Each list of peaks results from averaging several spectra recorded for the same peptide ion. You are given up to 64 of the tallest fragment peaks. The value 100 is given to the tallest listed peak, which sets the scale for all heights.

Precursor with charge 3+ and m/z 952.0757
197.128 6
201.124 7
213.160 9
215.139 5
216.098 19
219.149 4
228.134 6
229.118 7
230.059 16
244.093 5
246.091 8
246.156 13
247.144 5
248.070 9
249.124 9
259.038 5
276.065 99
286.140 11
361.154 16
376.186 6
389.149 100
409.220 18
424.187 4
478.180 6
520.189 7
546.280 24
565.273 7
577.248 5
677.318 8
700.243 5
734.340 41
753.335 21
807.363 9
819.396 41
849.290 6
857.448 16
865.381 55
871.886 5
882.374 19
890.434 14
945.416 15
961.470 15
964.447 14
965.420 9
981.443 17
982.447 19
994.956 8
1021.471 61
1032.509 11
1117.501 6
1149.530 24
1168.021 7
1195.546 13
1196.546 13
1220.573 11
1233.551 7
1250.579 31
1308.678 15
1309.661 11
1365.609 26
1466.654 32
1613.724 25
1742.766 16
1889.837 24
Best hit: C[+57.0215]DLMTNMVFEFTDTQGVMGMHYAR [confident, 99%]
PTMs: carbamidomethylation on C1 | Explained intensity: 71% | Backbone bonds with an ion: 20 of 23 | From protein: Glycine--tRNA ligase beta subunit (glyS, P00961) | Protein positions: 395-418 | Order not shown by the fragments: C1-D2, N6-M7, A23-R24
Fragment assignments:
- 389.149: b3
- 276.065: b2
- 1021.471: y9
- 865.381: y7
- 734.340: y6
- 1466.654: y13
- 1250.579: y11
- 1365.609: y12
- 1613.724: y14
- 1149.530: y10
- 1889.837: y16
- 546.280: y4
- 216.098: internal-TN
- 409.220: y3
- 1742.766: y15
- 361.154: a3
- 945.416: y16^2
- 964.447: y8
- 246.156: y2
- 249.124: internal-FT
- 807.363: y14^2
- 248.070: a2
- 246.091: internal-NM
- 677.318: y5
- 994.956: y17^2
- 229.118: internal-DL
- 1168.021: y20^2
- 201.124: internal-DL-28
- 1233.551: y21^2
- 520.189: b4
- 849.290: b7-17
- 1117.501: y19^2
- 376.186: internal-VFE
- 478.180: internal-MTNM
- 247.144: internal-VF
- 871.886: y15^2
- 424.187: internal-FEF
- 219.149: internal-VF-28

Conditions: Organism: Escherichia coli. The fragments were produced by HCD.